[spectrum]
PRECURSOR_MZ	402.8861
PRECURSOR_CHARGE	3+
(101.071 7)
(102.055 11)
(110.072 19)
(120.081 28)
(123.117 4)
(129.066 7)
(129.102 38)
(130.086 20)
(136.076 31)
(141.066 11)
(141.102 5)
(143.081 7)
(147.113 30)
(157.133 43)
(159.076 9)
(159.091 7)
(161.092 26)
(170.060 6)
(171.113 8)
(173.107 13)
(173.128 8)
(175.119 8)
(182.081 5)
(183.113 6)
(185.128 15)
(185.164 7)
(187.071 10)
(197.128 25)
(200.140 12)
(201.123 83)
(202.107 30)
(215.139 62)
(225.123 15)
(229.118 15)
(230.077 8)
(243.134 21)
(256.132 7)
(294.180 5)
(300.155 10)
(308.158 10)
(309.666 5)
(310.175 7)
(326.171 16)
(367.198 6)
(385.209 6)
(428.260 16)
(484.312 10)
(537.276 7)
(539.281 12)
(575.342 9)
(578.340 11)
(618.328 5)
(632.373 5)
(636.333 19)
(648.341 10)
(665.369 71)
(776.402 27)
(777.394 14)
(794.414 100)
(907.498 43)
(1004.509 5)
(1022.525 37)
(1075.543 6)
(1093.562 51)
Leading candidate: LADIESQRFK
How sure: high, 99%
Elemental formula: C53H87N15O17
Calculated mass: 1205.6404 Da
Error: -3.3 ppm
Matched intensity: 67%
Cleavages seen: 8 of 9
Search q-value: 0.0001
From protein: Major vault protein (mvp, Q6P3L0)
Position in protein: 791-800
Protein's organism: Danio rerio
Neutral mass: 1205.636 Da
Order taken from the database: Q7-R8
Ion assignments: {"147.11": "y1 +K", "294.18": "y2 +F", "578.34": "y4 +QR", "665.37": "y5 +S", "794.41": "y6 +E", "907.50": "y7 +I", "1022.53": "y8 +D", "1093.56": "y9 +A", "185.13": "b2 +LA", "300.16": "b3 +D", "129.10": "y1-H2O", "130.09": "y1-NH3", "648.34": "y5-NH3", "776.40": "y6-H2O", "777.39": "y6-NH3", "1004.51": "y8-H2O", "1075.54": "y9-H2O", "157.13": "a2", "159.08": "internal AD-CO", "187.07": "internal AD", "201.12": "internal DI-CO", "215.14": "internal IE-CO", "225.12": "internal IE-H2O", "229.12": "internal DI", "243.13": "internal IE", "101.07": "Q immonium", "102.06": "E immonium", "120.08": "F immonium"}

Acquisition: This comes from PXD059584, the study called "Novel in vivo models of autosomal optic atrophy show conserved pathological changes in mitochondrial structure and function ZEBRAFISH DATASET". Sample organism: Danio rerio. The study tests how loss of Opa1, the gene behind autosomal optic atrophy, affects mitochondrial proteins in vivo, using zebrafish opa1 crispant larvae. Heads of opa1 crispant and buffer-injected control larvae at about 123 hours post fertilisation were compared by label-free proteomics. Sample conditions: material: larval heads. Protease for the digest: trypsin. The peptides were measured on Q Exactive. Multiply charged fragments may be listed at their singly charged m/z, since the data were charge-deconvoluted.